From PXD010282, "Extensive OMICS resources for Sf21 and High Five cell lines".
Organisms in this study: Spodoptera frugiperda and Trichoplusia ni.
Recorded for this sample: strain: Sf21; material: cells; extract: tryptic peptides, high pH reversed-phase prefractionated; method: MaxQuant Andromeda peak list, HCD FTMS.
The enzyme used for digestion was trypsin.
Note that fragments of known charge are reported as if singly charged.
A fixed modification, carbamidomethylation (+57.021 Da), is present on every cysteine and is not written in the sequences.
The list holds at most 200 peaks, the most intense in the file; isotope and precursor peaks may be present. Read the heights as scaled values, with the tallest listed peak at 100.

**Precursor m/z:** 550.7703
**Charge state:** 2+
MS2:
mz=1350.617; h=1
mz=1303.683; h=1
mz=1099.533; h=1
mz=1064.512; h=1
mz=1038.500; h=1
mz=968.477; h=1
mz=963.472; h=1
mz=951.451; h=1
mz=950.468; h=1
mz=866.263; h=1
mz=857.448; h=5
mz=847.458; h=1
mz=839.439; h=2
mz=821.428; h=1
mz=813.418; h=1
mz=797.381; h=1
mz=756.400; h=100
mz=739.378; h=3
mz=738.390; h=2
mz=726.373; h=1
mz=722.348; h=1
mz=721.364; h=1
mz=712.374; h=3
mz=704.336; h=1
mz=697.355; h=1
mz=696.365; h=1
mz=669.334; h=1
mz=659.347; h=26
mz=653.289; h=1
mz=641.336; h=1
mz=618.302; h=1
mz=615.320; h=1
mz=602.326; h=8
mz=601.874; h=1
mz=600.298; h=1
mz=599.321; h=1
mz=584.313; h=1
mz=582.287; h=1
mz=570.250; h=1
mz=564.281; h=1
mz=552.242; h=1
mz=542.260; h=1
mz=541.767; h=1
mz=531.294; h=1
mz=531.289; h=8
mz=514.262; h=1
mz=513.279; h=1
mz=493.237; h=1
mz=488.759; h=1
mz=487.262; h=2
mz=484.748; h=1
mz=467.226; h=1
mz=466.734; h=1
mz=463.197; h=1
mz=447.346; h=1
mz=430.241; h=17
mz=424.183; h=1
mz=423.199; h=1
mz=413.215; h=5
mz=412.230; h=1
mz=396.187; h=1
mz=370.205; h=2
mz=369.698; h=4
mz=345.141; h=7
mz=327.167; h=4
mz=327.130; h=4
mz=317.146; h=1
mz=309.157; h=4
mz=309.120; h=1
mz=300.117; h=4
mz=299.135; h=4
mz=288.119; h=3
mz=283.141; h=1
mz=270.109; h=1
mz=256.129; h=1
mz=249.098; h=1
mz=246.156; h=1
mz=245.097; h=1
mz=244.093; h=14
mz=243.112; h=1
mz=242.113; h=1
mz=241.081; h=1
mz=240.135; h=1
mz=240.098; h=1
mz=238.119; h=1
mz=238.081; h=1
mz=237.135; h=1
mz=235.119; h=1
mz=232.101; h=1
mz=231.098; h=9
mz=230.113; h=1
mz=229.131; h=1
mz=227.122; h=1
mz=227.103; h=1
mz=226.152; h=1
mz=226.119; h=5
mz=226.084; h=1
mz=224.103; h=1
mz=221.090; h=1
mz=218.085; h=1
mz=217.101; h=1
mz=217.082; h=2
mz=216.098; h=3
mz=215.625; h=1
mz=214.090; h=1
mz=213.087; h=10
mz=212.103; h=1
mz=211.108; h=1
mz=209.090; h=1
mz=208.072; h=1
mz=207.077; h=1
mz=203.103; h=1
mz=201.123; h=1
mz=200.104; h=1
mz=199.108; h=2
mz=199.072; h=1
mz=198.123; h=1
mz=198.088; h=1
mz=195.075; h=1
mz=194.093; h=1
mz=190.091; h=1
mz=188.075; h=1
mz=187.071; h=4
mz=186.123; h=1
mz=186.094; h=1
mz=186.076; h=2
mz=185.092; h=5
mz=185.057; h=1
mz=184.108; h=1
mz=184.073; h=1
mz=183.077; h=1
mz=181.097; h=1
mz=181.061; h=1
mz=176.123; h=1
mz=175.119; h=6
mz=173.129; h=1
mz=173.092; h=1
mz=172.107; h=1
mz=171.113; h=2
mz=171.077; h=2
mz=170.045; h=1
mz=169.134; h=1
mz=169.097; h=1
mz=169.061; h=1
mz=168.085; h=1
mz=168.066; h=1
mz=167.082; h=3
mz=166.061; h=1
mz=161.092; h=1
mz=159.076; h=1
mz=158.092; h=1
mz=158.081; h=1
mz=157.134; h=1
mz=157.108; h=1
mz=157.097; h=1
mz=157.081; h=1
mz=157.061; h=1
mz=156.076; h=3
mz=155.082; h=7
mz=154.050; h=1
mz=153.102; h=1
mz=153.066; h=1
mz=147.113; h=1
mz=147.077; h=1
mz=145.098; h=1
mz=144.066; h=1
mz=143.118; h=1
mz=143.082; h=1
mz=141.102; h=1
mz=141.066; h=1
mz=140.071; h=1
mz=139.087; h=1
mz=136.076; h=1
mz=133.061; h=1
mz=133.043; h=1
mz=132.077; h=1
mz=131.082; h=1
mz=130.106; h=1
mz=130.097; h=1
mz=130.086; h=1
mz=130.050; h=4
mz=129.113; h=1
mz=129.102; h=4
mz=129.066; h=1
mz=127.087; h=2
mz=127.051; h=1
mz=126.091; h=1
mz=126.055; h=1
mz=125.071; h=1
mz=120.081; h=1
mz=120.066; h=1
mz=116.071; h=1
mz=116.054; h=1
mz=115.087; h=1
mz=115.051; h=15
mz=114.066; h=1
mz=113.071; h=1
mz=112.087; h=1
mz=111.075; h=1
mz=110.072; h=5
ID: GGETPGATPSAR
ID confidence: firm, 99%
Chemical formula: C44H73N15O18
Calculated monoisotopic mass: 1099.5258 Da
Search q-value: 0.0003
Precursor neutral mass: 1099.526 Da
Residues whose order the peaks leave open: P9-S10
Matched peaks:
112.087,immonium R-NH3
115.051,b2+
116.054,b2+ 13C
127.087,internal-PG-CO
129.066,internal-GA
129.113,immonium R
131.082,internal-SA-CO
141.066,internal-SA-H2O
145.098,internal-AT-CO
155.082,internal-PG
157.097,internal-PS-CO
157.108,y1-H2O+
158.092,y1-NH3+
159.076,internal-SA
167.082,internal-PS-H2O
168.085,internal-PS-H2O 13C
169.061,internal-GE-H2O
171.113,internal-TP-CO
173.092,internal-AT
175.119,y1+
176.123,y1+ 13C
181.097,internal-TP-H2O
185.092,internal-PS
186.094,internal-PS 13C
187.071,internal-GE
188.075,internal-GE 13C
199.108,internal-TP
203.103,internal-ET-CO
212.103,internal-GAT-H2O
213.087,internal-ET-H2O
214.090,internal-ET-H2O 13C
216.098,a3+
217.101,a3+ 13C
226.084,b3-H2O+
226.119,internal-PGA
227.122,internal-PGA 13C
229.131,y2-NH3+
230.113,internal-GAT
231.098,internal-ET
232.101,internal-ET 13C
238.119,internal-TPG-H2O
244.093,b3+
245.097,b3+ 13C
246.156,y2+
256.129,internal-TPG
270.109,internal-GET-H2O
288.119,internal-GET
317.146,a4+
327.130,b4-H2O+
327.167,internal-TPGA
345.141,b4+
369.698,y8-H2O++
412.230,y4-H2O+
413.215,y4-NH3+
424.183,b5-H2O+
430.241,y4+
484.748,y10-H2O++
513.279,y5-H2O+
514.262,y5-NH3+
531.289,y5+
541.767,precursor-H2O++
542.260,precursor-NH3++
570.250,b7+
584.313,y6-H2O+
602.326,y6+
641.336,y7-H2O+
653.289,b8-H2O+
659.347,y7+
738.390,y8-H2O+
739.378,y8-NH3+
756.400,y8+
839.439,y9-H2O+
857.448,y9+
968.477,y10-H2O+